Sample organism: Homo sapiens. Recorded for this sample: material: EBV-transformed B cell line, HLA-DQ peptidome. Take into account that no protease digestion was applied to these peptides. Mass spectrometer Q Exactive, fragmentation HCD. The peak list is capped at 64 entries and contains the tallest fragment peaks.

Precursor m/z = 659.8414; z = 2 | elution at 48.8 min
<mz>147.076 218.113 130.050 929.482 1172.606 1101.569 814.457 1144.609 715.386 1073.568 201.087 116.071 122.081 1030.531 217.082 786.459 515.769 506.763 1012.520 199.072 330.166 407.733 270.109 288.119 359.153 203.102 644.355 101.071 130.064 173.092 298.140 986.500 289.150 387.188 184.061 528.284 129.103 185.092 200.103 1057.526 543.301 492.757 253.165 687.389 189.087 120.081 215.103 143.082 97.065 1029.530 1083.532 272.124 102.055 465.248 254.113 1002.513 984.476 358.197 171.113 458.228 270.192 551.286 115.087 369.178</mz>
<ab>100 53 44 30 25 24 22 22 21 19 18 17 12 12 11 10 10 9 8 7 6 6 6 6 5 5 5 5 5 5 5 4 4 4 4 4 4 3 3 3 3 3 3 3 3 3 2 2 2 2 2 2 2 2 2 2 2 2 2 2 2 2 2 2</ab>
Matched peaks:
  147.076 y1
  218.113 y2
  289.150 y3
  270.192 b2
  543.301 b4
  644.355 b5
  715.386 b6
  358.197 b6 2+
  814.457 b7
  407.733 b7 2+
  929.482 b8
  465.248 b8 2+
  1030.531 b9
  515.769 b9 2+
  1101.569 b10
  551.286 b10 2+
  1172.606 b11
  130.050 y1-NH3
  200.103 y2-H2O
  201.087 y2-NH3
  272.124 y3-NH3
  253.165 b2-NH3
  1012.520 b9-H2O
  506.763 b9-H2O 2+
  687.389 a6
  786.459 a7
  1073.568 a10
  1144.609 a11
  115.087 int AA-CO
  143.082 int AA
  171.113 int AV
  173.092 int TA
  189.087 int DT-CO
  199.072 int DT-H2O
  215.103 int VD
  217.082 int DT
  270.109 int DTA-H2O
  288.119 int DTA
  359.153 int DTAA
  387.188 int TAVD
  101.071 immonium Q
First choice: LRSWTAVDTAAQ - very high, 99%
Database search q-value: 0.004; Taxon: Homo sapiens; Precursor neutral mass: 1317.668 Da; Order taken from the database: L1-R2, S3-W4